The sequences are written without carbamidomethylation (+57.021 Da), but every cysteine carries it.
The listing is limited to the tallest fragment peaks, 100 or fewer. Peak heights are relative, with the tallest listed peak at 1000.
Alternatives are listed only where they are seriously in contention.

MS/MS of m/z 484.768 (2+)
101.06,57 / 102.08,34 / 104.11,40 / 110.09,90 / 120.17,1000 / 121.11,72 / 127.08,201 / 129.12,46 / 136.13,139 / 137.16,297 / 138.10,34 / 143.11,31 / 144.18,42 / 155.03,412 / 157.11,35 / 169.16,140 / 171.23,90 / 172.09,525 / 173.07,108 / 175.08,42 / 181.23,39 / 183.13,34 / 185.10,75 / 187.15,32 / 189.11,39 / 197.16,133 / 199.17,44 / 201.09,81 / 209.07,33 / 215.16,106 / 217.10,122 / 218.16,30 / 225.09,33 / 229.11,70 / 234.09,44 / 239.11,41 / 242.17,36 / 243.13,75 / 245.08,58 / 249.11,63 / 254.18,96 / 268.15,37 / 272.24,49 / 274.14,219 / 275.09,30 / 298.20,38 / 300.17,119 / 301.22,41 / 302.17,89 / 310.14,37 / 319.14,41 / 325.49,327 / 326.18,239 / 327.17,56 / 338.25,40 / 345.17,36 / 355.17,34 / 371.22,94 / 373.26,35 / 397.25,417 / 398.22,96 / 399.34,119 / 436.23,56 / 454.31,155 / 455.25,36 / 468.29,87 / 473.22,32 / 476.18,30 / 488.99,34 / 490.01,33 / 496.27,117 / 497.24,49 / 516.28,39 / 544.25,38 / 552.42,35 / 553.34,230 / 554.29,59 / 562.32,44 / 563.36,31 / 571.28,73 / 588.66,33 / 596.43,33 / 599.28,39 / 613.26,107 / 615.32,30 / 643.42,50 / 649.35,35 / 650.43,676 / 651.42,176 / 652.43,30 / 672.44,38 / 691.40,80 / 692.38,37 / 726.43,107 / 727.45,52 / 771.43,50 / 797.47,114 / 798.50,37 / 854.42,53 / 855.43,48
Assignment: GNFPVEAVK(+8.01)
Certainty: high, 99%
Alternative assignments: none
PTMs: a heavy SILAC label on K9
Elemental formula: C38[13C]6H69N9[15N]2O13
Calculated mass: 967.5218 Da
Share of listed intensity explained: 44%
Species: Homo sapiens
Measured neutral mass: 967.521 Da
Identified fragments: 120.17 Imm-F, 137.16 y1-H2O, 144.18 a2, 155.03 b2-NH3 or y1, 172.09 b2, 254.18 y2, 302.17 b3-NH3, 319.14 b3, 326.18 y6++, 399.34 y7++, 454.31 y4, 455.25 y4 13C, 553.34 y5, 554.29 y5 13C, 650.43 y6, 651.42 y6 13C, 797.47 y7, 798.50 y7 13C

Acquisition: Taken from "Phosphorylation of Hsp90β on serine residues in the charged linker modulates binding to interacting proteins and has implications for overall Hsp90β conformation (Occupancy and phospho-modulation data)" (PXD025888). Sample origin: Homo sapiens. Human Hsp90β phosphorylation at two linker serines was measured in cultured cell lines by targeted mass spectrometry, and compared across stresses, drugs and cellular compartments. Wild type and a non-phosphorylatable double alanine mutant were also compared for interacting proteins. Which instrument? Orbitrap Fusion. MS2 resolution: low (0.5 m/z tolerance).